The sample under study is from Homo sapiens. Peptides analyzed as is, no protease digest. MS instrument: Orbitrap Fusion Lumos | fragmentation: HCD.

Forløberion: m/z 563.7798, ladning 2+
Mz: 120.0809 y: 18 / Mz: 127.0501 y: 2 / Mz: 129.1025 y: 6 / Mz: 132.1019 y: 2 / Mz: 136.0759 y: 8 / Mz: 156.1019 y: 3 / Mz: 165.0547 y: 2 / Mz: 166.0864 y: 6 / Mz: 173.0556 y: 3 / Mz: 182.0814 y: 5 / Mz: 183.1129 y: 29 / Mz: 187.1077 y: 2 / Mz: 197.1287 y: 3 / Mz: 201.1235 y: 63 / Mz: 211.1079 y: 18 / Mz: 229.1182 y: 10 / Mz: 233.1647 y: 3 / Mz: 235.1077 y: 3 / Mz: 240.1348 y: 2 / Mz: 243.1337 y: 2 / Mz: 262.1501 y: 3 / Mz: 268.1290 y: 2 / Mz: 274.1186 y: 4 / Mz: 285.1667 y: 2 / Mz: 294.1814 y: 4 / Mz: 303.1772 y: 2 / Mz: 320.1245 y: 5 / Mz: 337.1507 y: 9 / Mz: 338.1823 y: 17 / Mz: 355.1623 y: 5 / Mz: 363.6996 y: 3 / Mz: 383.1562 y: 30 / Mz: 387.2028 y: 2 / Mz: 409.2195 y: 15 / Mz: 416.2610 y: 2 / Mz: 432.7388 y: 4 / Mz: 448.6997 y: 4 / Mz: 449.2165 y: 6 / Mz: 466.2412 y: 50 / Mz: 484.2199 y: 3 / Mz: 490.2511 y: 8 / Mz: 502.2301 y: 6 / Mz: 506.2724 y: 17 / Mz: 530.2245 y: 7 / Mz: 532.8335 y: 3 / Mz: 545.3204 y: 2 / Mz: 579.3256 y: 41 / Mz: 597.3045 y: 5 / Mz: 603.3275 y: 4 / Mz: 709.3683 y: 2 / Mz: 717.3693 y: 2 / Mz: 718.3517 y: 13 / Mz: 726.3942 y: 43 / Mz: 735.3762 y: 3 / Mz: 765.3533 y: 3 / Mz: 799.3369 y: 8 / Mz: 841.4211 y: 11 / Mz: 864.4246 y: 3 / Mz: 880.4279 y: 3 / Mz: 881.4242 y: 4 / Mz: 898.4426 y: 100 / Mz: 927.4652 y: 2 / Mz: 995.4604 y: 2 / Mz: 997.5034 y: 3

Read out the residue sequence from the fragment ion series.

Since the precursor at m/z 563.7798 has charge 2+, its neutral mass is 1125.545 Da.

y series | from C-terminus | start H2O + H+ (19.018):
y1 182.0814: +163.0636 = Y
y2 338.1823: +156.1009 = R
y3 466.2412: +128.0589 = Q
y4 579.3256: +113.0844 = L/I
y5 726.3942: +147.0686 = F
y6 841.4211: +115.0269 = D
y7 898.4426: +57.0215 = G
y8 997.5034: +99.0608 = V
Between the last y ion and the whole peptide (MH+): 129.05 = E

The peptide matched here is EVGDFIQRY; its mass is calculated as 1125.545 Da. Caveat: nothing in these steps tells L from I.

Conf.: 0.99
Assignments:
imm. F 120.0809
imm. Y 136.0759
int. GD 173.0556
y1+ 182.0814
a2+ 201.1235
b2-H2O+ 211.1079
b2+ 229.1182
b3-H2O+ 268.1290
int. QR 285.1667
int. GDF 320.1245
y2+ 338.1823
y5++ 363.6996
b4-H2O+ 383.1562
y3-NH3+ 449.2165
y3+ 466.2412
y8-H2O++ 490.2511
b5-H2O+ 530.2245
int. FIQR 545.3204
y4+ 579.3256
y5-NH3+ 709.3683
y5+ 726.3942
y6+ 841.4211
y7-H2O+ 880.4279
y7-NH3+ 881.4242
y7+ 898.4426
b8-H2O+ 927.4652
y8+ 997.5034